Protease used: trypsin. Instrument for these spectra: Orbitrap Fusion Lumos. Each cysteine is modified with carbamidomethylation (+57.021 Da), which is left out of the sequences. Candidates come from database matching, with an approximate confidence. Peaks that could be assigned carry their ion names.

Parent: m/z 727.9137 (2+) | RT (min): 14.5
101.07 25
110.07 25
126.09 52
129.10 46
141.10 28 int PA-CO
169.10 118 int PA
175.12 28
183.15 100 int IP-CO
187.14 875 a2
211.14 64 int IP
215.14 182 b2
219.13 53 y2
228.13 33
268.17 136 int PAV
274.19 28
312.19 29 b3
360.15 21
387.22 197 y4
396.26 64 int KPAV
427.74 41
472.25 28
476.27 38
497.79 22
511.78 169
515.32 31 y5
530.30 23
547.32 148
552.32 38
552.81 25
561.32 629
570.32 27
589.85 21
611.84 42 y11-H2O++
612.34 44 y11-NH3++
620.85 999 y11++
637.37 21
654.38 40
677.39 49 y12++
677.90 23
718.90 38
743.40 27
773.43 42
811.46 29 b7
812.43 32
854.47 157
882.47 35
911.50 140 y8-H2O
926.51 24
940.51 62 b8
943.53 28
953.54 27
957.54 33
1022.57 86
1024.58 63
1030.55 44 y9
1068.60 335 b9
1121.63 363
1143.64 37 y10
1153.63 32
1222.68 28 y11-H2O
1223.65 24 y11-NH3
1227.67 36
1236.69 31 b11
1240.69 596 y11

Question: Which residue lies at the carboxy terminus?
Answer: T (threonine).

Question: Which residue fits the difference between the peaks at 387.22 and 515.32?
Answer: With a residue mass of 128.09, lysine (K) matches the gap of 128.10.

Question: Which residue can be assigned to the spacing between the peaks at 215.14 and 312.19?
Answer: The gap is 97.05, which matches proline (P), residue mass 97.05.

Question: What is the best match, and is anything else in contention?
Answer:
1. TIPITREEKPAVT | 99%

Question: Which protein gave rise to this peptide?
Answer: Alpha-crystallin B chain (CRYAB, P02511), residues 158 to 170.